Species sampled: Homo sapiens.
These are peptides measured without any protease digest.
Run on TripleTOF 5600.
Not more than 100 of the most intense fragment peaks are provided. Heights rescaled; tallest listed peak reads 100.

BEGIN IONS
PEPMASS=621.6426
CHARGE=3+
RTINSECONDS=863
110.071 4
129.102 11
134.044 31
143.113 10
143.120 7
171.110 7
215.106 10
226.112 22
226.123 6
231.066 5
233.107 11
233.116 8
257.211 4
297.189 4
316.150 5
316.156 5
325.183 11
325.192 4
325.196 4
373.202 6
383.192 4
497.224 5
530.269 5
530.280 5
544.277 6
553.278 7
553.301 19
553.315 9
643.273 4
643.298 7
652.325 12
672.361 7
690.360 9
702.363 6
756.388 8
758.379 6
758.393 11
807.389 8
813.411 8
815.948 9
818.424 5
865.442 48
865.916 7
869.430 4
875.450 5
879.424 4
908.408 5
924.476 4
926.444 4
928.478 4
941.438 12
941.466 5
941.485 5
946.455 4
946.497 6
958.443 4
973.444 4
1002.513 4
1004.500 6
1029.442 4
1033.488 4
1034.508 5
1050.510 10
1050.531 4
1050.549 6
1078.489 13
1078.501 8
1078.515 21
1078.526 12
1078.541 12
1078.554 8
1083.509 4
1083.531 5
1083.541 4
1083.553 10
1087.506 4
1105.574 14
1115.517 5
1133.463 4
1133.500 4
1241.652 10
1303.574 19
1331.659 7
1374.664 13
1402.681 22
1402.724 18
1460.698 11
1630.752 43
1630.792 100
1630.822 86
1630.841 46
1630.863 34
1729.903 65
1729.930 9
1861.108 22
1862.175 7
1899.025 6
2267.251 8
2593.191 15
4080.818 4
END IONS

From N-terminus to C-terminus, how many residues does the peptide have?
Number of residues: 16.

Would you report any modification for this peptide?
No, nothing to report.

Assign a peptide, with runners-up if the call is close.
AVETFHQQHPQVIDVD
Certainty: confident, 99%

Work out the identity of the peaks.
mz,ion
134.044,y1
233.116,y2
1050.531,y9
171.110,b2
813.411,b7
941.438,b8
1078.501,b9
1303.574,b11
652.325,b11++
1402.681,b12
758.393,b13++
1630.792,b14
1729.903,b15
865.442,b15++
215.106,y2-H2O
1033.488,y9-NH3
383.192,b4-H2O
530.269,b5-H2O
643.298,b11-H2O++
807.389,b14-NH3++
143.120,a2
1050.510,a9
325.183,internal-PQV
553.301,internal-PQVID
110.071,immonium H
1034.508,y9-NH3 13C